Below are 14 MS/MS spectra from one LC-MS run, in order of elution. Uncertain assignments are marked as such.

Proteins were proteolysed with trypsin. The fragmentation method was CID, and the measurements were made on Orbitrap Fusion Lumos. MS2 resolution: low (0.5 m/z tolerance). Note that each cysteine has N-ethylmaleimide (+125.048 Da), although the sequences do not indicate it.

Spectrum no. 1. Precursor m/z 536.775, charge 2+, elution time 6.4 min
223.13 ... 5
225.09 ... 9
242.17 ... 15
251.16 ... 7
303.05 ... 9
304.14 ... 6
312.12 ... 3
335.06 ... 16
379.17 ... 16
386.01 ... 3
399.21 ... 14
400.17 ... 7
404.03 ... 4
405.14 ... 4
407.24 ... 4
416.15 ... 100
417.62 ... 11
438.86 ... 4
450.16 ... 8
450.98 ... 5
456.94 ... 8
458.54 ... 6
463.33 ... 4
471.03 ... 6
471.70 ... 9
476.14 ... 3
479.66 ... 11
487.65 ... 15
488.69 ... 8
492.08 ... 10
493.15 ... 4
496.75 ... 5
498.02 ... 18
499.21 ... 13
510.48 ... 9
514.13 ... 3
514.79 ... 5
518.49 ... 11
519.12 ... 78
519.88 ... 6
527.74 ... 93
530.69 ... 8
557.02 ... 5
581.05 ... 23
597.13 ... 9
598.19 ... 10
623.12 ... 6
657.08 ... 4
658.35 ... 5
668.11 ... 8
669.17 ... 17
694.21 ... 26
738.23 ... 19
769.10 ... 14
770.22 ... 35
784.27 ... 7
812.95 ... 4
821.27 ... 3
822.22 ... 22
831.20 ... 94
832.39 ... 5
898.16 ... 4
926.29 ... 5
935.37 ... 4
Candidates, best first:
1. LQHIMDTSK	85%
Fragment annotation: 416.15 -> y7(2+), 831.20 -> y7, 527.74 -> precursor-H2O(2+), 694.21 -> y6, 581.05 -> y5, 822.22 -> b7-NH3, 738.23 -> b6, 379.17 -> b3, 335.06 -> y3, 242.17 -> b2, 492.08 -> b4, 225.09 -> b2-NH3, 450.16 -> y4, 623.12 -> b5, 926.29 -> b8, 832.39 -> y7 M+1, 493.15 -> b4 M+1, 821.27 -> b7-H2O

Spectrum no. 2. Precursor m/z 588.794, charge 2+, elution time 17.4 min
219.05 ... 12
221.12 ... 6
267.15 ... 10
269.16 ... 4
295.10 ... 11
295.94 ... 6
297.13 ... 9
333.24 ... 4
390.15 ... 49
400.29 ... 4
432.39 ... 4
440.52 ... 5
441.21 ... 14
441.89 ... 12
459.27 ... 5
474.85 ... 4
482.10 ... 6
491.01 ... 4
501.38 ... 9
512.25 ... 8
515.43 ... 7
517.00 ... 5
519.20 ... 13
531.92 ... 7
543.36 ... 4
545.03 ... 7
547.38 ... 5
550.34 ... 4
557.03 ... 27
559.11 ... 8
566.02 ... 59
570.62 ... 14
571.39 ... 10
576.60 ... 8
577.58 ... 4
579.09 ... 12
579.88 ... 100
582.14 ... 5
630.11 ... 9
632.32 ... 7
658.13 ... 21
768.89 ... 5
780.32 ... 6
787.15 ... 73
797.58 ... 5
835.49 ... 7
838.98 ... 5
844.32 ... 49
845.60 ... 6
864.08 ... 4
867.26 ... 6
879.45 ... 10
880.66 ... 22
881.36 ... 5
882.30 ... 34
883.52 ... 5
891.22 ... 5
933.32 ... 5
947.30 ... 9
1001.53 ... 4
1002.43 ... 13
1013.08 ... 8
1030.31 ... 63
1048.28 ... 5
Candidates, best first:
1. REQMLEGWK	85%
Fragment annotation: 579.88 -> precursor-H2O(2+), 787.15 -> b6, 1030.31 -> b8, 844.32 -> b7, 390.15 -> y3, 658.13 -> b5, 1002.43 -> y8-H2O or a8, 519.20 -> y4, 545.03 -> b4, 632.32 -> y5, 891.22 -> y7, 269.16 -> b2-NH3, 333.24 -> y2

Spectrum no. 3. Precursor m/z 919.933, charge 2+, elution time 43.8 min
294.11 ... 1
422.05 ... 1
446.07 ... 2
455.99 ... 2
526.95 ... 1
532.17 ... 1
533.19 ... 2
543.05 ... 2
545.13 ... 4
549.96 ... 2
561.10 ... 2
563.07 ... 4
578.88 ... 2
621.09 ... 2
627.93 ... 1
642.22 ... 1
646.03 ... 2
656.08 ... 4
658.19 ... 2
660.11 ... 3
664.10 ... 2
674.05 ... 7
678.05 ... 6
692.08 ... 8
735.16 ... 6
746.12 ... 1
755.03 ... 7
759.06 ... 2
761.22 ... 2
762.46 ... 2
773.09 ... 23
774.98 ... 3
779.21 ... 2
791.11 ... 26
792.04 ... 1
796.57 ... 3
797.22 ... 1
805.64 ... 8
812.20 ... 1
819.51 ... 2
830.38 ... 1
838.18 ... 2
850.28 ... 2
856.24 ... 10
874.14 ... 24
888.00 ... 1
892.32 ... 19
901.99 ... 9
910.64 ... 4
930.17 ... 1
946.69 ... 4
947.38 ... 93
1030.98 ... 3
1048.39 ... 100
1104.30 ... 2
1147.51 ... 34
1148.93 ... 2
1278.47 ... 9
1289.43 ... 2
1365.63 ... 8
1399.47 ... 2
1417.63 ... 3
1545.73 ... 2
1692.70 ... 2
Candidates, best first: unknown

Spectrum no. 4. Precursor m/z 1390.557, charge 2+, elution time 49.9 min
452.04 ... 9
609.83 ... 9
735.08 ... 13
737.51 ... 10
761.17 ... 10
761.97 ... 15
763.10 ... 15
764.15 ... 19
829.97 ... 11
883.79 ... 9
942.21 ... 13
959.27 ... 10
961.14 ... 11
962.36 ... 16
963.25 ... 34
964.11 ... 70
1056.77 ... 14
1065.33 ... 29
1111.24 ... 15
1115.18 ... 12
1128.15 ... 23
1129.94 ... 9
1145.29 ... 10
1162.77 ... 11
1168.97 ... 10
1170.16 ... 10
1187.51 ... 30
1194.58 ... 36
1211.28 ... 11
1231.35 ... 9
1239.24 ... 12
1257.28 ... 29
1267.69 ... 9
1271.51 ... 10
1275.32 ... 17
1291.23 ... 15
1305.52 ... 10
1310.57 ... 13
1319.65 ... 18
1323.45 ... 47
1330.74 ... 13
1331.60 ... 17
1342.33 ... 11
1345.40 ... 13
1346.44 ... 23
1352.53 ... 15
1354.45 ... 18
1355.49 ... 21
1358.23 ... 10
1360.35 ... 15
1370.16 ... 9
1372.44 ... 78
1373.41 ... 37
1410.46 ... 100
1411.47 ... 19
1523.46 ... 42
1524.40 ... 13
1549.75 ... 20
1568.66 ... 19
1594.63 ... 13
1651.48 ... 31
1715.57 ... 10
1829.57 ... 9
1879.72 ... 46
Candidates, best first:
1. AADCESAQCGALSEENTDTEQTEK	99%
Fragment annotation: 1410.46 -> y12, 1323.45 -> y11, 1879.72 -> y16, 1523.46 -> y13, 1194.58 -> y10, 1651.48 -> y15, 1257.28 -> b11, 1065.33 -> y9, 1411.47 -> y12 M+1, 1319.65 -> y22(2+), 1111.24 -> b9-H2O, 1310.57 -> y22-H2O(2+), 1594.63 -> y14, 735.08 -> y6, 1524.40 -> y13 M+1, 1239.24 -> b11-H2O, 1715.57 -> b15, 1305.52 -> y11-H2O, 1829.57 -> b16

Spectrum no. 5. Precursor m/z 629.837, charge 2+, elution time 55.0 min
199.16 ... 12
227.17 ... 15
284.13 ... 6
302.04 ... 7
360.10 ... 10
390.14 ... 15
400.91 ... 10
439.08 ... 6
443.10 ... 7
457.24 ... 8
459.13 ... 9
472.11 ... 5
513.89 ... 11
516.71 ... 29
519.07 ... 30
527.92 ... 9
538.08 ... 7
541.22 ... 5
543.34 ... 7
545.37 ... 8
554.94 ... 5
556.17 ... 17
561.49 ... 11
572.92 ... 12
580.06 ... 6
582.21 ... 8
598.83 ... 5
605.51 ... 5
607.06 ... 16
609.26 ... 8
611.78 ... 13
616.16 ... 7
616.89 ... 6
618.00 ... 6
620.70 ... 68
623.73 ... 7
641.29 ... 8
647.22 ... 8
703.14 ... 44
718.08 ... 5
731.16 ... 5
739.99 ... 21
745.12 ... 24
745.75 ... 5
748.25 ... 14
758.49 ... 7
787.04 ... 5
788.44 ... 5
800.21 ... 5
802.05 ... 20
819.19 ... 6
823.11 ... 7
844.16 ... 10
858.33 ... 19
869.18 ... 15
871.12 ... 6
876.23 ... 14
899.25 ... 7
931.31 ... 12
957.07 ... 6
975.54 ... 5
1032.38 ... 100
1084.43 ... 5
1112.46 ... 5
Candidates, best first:
1. LITEVSCAVAK	95%
Fragment annotation: 1032.38 -> y9, 620.70 -> precursor-H2O(2+), 703.14 -> y6, 516.71 -> y9(2+), 802.05 -> y7, 556.17 -> b5, 227.17 -> b2, 199.16 -> a2, 931.31 -> y8, 457.24 -> b4, 538.08 -> b5-H2O, 616.16 -> y5, 439.08 -> b4-H2O, 871.12 -> b7, 1084.43 -> a10, 1112.46 -> b10

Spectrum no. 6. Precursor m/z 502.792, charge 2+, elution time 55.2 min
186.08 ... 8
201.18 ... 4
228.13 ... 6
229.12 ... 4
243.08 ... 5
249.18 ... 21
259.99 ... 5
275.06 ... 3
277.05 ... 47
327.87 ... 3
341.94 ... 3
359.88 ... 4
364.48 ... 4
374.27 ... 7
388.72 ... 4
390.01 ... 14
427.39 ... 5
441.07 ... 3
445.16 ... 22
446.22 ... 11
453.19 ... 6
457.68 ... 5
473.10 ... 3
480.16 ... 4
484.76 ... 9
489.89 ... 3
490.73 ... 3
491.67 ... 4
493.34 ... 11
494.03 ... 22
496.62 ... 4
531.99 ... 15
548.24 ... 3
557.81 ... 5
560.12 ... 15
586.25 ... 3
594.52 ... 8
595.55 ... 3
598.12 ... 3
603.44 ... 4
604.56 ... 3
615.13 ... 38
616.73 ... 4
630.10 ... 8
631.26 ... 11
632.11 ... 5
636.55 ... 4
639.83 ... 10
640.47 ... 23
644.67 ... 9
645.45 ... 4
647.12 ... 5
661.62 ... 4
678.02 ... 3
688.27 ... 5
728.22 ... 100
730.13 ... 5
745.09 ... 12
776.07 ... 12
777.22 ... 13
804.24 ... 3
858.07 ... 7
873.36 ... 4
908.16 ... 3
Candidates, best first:
1. FELGIAVQK	75%
Fragment annotation: 728.22 -> y7, 277.05 -> b2, 615.13 -> y6, 445.16 -> y4, 560.12 -> b5, 390.01 -> b3, 631.26 -> b6, 374.27 -> y3, 632.11 -> b6 M+1, 730.13 -> b7, 275.06 -> y2

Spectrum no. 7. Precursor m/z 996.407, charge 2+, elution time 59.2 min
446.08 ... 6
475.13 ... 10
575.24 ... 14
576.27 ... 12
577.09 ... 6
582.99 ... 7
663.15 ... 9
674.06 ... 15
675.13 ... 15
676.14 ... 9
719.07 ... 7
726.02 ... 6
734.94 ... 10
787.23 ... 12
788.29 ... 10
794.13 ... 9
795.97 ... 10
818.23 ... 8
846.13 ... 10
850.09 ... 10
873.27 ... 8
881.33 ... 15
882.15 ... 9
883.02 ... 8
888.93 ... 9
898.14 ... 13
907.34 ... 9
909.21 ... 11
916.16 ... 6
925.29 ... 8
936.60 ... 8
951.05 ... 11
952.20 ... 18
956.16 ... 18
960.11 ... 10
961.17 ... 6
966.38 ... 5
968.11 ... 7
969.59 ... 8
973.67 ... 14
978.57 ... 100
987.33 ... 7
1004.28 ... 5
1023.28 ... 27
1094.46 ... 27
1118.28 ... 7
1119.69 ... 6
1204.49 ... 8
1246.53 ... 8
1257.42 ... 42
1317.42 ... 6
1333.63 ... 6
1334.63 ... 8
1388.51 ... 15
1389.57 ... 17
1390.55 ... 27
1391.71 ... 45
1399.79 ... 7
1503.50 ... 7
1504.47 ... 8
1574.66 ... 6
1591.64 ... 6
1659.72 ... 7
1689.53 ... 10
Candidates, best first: unknown

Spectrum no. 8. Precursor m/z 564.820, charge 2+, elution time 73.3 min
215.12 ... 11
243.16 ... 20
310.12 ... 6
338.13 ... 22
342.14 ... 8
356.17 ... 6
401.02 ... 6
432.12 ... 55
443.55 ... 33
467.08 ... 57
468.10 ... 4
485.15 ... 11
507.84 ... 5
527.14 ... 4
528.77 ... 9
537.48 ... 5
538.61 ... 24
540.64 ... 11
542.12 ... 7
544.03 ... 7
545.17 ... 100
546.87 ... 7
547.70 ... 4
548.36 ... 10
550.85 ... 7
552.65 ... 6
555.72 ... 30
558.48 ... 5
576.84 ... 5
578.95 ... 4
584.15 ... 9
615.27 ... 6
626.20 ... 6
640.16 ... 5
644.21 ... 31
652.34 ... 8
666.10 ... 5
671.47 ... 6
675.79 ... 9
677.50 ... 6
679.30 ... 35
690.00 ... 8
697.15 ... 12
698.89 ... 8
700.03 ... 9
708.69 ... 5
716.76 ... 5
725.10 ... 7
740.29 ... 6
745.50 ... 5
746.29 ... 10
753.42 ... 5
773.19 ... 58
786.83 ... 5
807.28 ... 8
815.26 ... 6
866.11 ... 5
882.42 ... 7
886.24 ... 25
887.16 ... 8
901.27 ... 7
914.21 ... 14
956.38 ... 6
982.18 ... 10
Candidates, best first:
1. EIIEVLPGMK	95%
Fragment annotation: 545.17 -> y5, 773.19 -> y7, 467.08 -> b4-H2O, 432.12 -> y4, 679.30 -> b6-H2O, 443.55 -> y8(2+), 644.21 -> y6, 555.72 -> precursor-H2O(2+), 886.24 -> y8, 338.13 -> b3-H2O, 243.16 -> b2, 697.15 -> b6, 215.12 -> a2, 485.15 -> b4, 982.18 -> b9, 584.15 -> b5, 887.16 -> y8 M+1, 356.17 -> b3, 468.10 -> b4-H2O M+1

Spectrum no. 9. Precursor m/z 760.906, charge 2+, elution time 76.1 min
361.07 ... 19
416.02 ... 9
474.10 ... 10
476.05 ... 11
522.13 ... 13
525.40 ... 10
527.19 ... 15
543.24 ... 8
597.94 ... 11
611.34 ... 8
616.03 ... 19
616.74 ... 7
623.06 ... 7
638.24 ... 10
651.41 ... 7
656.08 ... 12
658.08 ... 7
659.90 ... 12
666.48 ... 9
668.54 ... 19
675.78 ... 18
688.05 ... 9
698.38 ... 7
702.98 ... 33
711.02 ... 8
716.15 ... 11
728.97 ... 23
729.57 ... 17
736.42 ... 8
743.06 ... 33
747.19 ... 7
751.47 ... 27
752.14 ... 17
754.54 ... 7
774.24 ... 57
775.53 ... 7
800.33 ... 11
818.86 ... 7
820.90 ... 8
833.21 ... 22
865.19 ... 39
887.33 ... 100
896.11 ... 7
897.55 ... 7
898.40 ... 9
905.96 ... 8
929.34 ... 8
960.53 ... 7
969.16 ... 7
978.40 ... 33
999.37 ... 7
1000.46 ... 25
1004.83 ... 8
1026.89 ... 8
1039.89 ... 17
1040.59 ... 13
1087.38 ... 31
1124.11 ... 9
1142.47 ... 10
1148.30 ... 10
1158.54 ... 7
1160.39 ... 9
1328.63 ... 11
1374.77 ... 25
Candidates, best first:
1. FGTGASIIANDLSVR	98%
Fragment annotation: 887.33 -> y8, 774.24 -> y7, 1087.38 -> y10, 1000.46 -> y9, 361.07 -> y3, 800.33 -> b9-H2O, 1328.63 -> b14-H2O, 474.10 -> y4, 1142.47 -> b12-H2O, 416.02 -> b5-H2O, 1160.39 -> b12, 747.19 -> b8, 1158.54 -> y11

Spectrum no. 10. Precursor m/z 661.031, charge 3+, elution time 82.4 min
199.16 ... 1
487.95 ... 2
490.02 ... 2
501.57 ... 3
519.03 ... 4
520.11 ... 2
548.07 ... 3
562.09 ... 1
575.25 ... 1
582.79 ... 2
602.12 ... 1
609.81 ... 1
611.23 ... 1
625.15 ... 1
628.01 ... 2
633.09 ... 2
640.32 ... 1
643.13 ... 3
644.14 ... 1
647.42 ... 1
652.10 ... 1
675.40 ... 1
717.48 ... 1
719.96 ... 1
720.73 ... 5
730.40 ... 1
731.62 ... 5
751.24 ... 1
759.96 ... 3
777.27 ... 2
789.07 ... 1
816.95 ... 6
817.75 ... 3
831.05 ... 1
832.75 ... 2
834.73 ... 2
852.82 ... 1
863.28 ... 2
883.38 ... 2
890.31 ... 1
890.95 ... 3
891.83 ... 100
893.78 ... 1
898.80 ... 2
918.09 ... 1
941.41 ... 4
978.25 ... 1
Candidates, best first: unidentified

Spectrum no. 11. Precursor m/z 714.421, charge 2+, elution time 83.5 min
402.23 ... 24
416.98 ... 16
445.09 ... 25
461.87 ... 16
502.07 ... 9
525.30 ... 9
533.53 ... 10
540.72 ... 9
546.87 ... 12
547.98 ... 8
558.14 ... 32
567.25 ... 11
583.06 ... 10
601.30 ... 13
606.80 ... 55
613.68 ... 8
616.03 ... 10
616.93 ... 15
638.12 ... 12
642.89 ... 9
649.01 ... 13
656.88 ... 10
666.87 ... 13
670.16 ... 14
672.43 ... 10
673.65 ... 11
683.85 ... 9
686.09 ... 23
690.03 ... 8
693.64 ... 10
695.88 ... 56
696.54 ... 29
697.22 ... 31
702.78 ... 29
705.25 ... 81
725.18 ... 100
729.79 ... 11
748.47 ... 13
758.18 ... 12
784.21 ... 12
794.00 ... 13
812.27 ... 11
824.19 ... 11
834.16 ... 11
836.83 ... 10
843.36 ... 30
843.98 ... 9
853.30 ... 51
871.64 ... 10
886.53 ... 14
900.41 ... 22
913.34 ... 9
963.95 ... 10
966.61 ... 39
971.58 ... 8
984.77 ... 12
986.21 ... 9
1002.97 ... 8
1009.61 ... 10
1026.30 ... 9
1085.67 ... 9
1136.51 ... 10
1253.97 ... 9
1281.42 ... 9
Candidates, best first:
1. QYGILQPLIVQR	95%
Fragment annotation: 725.18 -> y6, 705.25 -> precursor-H2O(2+), 853.30 -> y7, 966.61 -> y8, 558.14 -> b5-NH3, 445.09 -> b4-NH3, 402.23 -> y3, 686.09 -> b6-NH3, 461.87 -> b4, 1136.51 -> y10, 913.34 -> b8, 1026.30 -> b9

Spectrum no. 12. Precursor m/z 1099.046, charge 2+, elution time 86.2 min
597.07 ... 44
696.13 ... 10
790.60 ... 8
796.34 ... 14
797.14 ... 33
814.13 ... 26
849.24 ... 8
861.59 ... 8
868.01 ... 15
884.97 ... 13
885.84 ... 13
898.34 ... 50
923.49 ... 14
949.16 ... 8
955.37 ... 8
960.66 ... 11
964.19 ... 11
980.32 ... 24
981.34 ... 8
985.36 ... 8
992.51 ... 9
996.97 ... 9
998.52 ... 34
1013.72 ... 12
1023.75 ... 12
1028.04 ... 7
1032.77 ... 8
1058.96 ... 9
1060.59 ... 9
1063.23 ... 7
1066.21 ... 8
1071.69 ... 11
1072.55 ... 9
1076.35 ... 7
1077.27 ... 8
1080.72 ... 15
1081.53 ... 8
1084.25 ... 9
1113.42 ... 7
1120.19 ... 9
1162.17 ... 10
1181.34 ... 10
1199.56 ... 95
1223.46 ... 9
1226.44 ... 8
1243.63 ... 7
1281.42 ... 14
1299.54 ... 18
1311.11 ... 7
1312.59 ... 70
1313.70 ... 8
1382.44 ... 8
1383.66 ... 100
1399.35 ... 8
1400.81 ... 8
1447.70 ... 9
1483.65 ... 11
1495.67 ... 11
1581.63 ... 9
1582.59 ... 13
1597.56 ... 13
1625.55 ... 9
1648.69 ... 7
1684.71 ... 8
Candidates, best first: unknown

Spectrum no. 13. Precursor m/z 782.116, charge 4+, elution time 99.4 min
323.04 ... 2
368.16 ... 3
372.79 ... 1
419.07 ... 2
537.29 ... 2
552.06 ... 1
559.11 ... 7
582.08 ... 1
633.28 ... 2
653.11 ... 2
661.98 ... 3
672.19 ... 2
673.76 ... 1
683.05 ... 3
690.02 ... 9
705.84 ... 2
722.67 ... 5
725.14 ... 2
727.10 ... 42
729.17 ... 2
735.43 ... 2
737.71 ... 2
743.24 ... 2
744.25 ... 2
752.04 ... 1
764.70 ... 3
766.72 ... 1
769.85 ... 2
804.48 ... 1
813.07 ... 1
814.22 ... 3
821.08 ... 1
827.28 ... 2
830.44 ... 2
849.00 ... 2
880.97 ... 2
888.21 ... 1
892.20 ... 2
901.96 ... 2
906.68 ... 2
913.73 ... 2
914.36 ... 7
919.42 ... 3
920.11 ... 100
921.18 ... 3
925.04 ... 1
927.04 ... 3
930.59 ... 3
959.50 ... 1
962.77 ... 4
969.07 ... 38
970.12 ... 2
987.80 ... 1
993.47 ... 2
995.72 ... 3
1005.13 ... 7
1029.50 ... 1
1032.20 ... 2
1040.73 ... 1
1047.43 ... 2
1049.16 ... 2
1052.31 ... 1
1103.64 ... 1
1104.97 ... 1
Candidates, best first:
1. GYFPEESHVGYVTNGVHFPTWSATEWK	85%
Fragment annotation: 920.11 -> y24(3+), 727.10 -> y19(3+), 969.07 -> y25(3+), 368.16 -> b3, 930.59 -> y16(2+), 880.97 -> y15(2+), 830.44 -> y14(2+)

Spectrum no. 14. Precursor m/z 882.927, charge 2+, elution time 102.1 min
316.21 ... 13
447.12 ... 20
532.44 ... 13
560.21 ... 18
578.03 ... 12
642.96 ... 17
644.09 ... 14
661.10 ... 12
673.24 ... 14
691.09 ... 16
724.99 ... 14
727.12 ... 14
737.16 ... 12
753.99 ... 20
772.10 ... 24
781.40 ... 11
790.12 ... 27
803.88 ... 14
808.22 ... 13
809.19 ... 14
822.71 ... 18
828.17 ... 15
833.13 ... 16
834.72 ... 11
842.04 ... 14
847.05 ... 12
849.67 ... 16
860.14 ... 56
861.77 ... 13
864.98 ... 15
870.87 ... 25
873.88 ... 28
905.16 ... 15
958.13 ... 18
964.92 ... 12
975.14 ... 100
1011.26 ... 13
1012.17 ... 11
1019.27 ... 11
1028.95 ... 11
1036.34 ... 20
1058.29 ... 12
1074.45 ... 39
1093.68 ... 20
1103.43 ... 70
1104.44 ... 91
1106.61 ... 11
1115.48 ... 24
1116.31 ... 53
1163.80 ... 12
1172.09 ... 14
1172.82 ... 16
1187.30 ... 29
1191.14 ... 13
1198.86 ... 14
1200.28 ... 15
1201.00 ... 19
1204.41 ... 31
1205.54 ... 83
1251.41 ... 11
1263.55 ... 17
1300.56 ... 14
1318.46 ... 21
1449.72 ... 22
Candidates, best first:
1. ESTFLLVDPVMGDEGR	85%
Fragment annotation: 975.14 -> y9, 860.14 -> y8, 1074.45 -> y10, 1187.30 -> y11, 873.88 -> precursor-H2O(2+), 790.12 -> b7, 772.10 -> b7-H2O, 958.13 -> y9-NH3, 691.09 -> b6, 905.16 -> b8, 1300.56 -> y12, 673.24 -> b6-H2O, 578.03 -> b5